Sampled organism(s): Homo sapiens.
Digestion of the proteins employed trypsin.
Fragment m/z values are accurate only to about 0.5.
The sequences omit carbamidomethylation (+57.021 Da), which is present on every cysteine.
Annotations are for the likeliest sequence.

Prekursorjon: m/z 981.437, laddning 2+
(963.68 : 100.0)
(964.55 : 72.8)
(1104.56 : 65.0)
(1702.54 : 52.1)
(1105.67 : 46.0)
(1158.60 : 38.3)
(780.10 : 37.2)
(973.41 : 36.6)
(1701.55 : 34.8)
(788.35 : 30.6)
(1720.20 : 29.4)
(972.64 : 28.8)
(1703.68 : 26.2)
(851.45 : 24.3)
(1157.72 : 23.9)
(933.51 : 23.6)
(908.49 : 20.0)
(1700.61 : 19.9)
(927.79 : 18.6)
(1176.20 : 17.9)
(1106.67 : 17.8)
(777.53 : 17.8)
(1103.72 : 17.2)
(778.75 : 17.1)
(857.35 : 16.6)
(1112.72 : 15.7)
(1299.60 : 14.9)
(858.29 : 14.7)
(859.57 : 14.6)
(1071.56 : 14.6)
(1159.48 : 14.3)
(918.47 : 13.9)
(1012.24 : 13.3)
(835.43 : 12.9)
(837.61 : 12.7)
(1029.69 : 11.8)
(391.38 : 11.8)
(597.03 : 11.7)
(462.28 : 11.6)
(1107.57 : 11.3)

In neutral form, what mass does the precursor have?
1960.859 Da, i.e. (m/z − 1.00728) × 2.

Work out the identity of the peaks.
y3 = 391.38; y4 = 462.28; y14++ = 780.10; b7-NH3 = 788.35; y15++ = 837.61; b16++ or y16-H2O++ = 908.49; y8 = 933.51; p-H2O++ = 972.64; p-NH3++ = 973.41; b9-NH3 = 1012.24; y10 = 1157.72; b15-H2O = 1700.61

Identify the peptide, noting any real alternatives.
QCDSSNISHVENEAFPK
Confidence: confident

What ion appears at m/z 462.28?
m/z 462.28, ion y4, the last 4 residues (AFPK), charge 1+.